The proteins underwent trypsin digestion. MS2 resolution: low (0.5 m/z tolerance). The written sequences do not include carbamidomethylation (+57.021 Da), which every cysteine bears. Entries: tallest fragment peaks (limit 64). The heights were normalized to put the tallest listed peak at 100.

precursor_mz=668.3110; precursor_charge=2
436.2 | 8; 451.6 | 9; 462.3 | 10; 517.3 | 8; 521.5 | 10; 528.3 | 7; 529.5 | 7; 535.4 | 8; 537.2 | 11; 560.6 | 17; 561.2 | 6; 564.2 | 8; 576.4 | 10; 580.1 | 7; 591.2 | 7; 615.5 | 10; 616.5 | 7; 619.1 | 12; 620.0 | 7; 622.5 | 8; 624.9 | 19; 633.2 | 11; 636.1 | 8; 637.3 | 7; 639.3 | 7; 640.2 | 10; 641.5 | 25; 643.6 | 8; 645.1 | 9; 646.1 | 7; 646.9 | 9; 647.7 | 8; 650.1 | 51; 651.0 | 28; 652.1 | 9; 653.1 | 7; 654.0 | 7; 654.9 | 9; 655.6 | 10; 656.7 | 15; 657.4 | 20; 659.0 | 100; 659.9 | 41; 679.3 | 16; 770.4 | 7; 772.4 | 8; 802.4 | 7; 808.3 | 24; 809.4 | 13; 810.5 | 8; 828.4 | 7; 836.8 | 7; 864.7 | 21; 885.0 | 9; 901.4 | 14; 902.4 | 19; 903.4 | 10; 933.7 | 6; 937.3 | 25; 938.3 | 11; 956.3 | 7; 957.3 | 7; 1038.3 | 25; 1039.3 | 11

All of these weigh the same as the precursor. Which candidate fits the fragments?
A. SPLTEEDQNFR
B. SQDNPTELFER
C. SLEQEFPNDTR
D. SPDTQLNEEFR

SPLTEEDQNFR, listed as A. Matches among the b and y ions: 11 for A, 7 for B, 1 for C and 6 for D.

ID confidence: 99%
Peaks accounted for: 436.2: y3; 528.3: b5; 564.2: y4; 576.4: y9²⁺; 624.9: y10²⁺; 639.3: b6-H2O; 659.0: prec-H2O²⁺; 679.3: y5; 772.4: b7; 808.3: y6; 809.4: y6+i; 937.3: y7; 938.3: y7+i; 1038.3: y8; 1039.3: y8+i